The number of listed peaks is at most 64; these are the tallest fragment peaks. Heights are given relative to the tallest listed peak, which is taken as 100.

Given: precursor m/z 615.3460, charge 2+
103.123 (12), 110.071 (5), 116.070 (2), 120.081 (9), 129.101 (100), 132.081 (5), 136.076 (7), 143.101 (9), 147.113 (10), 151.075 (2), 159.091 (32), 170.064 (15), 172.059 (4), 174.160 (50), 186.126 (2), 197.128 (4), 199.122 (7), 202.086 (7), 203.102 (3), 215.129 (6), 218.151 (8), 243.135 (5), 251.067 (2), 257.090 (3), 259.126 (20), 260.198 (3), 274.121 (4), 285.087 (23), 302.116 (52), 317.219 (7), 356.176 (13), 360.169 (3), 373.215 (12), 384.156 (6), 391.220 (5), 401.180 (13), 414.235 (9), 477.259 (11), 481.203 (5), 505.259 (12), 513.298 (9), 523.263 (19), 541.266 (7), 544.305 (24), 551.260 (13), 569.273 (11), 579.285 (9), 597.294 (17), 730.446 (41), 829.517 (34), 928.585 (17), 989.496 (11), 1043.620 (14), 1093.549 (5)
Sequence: WDVVLSNVVAK
How sure: near certain
Modifications: none; Precursor error: -3.4 ppm; Explained intensity: 48%; Bonds covered: 7 of 10; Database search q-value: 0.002; Observed mass: 1228.677 Da; Order taken from the database: L5-V8
Peak labels:
103.123 12 unassigned
110.071 5 unassigned
116.070 2 unassigned
120.081 9 unassigned
129.101 100 y1-H2O
132.081 5 unassigned
136.076 7 unassigned
143.101 9 unassigned
147.113 10 y1
151.075 2 unassigned
159.091 32 imm(W)
170.064 15 unassigned
172.059 4 unassigned
174.160 50 unassigned
186.126 2 unassigned
197.128 4 unassigned
199.122 7 unassigned
202.086 7 unassigned
203.102 3 unassigned
215.129 6 unassigned
218.151 8 y2
243.135 5 unassigned
251.067 2 unassigned
257.090 3 unassigned
259.126 20 unassigned
260.198 3 unassigned
274.121 4 a2
285.087 23 unassigned
302.116 52 b2
317.219 7 y3
356.176 13 unassigned
360.169 3 unassigned
373.215 12 unassigned
384.156 6 unassigned
391.220 5 unassigned
401.180 13 b3
414.235 9 int(VLSN)
477.259 11 unassigned
481.203 5 unassigned
505.259 12 unassigned
513.298 9 y5-NH3
523.263 19 unassigned
541.266 7 unassigned
544.305 24 unassigned
551.260 13 unassigned
569.273 11 unassigned
579.285 9 unassigned
597.294 17 unassigned
730.446 41 y7
829.517 34 y8
928.585 17 y9
989.496 11 unassigned
1043.620 14 y10
1093.549 5 unassigned

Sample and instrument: Enzymatic digestion was performed using trypsin.